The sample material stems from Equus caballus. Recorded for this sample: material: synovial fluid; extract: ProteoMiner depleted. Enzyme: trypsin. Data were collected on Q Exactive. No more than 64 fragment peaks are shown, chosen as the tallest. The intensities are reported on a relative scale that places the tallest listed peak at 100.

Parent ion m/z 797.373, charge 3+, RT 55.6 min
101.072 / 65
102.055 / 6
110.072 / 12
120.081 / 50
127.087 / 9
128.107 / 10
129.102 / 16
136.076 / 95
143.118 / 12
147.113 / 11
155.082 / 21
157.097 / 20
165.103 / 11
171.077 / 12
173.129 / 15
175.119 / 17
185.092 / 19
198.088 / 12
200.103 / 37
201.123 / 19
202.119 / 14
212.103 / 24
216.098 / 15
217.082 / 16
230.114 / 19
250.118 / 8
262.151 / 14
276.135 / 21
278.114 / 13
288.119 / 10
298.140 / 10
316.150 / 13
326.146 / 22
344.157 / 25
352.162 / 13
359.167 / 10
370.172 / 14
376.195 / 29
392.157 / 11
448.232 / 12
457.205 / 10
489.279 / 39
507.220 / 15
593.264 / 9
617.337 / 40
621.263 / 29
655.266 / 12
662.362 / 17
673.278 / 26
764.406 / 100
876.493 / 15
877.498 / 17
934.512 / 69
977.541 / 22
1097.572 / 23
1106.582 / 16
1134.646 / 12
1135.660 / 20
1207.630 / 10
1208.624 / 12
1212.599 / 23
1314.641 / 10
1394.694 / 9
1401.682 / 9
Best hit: [Carbamidomethyl]-ATNYNPGSQSTDYGIFQINSR [moderate, 75%]
Fragment matches:
764.406: y6
136.076: Y immonium
934.512: y8
101.072: a1
120.081: F immonium
617.337: y5
489.279: y4
621.263: b5
376.195: y3
344.157: b3
212.103: b2-H2O
1212.599: y10
1097.572: y9
326.146: b3-H2O
155.082: PG internal
276.135: FQ internal
230.114: b2
175.119: y1
217.082: TD internal
507.220: b4
216.098: TN internal
370.172: PGSQ internal
262.151: y2
202.119: a2
278.114: NY internal
198.088: TN-H2O internal
392.157: NYN internal
457.205: PGSQS internal
359.167: y3-NH3
593.264: a5
127.087: PG-CO internal
250.118: NY-CO internal